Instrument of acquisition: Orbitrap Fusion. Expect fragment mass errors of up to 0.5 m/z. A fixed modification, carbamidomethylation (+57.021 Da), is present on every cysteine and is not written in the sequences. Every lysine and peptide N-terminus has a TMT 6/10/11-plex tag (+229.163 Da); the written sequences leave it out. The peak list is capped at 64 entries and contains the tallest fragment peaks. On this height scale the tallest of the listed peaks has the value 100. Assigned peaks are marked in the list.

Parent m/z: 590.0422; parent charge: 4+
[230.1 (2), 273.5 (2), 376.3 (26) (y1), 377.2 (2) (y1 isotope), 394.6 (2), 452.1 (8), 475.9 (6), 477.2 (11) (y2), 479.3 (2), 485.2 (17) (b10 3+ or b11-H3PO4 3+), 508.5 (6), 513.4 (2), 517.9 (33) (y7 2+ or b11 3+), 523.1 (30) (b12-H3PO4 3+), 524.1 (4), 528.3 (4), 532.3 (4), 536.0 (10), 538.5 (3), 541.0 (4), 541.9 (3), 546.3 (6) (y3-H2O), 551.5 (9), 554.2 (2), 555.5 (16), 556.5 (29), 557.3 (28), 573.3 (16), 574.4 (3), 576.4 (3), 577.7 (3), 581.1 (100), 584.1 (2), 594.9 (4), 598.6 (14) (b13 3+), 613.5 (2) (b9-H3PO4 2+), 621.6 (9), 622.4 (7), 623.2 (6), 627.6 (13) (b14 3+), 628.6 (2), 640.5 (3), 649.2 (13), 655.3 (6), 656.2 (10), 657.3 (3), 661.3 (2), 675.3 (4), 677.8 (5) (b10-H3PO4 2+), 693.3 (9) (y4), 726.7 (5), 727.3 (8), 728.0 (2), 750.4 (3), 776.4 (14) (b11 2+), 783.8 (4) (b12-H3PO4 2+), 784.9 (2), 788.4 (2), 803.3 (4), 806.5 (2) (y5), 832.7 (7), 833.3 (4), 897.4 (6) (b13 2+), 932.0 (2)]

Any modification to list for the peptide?
Yes, it carries phosphorylation on S2.

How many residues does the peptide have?
It has 16 residues.

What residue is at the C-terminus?
Lysine, K.

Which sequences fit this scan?
HS(ph)QGHCGHLEVLESTK (confidence 0.99)

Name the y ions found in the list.
y1, y2, y4 and y5.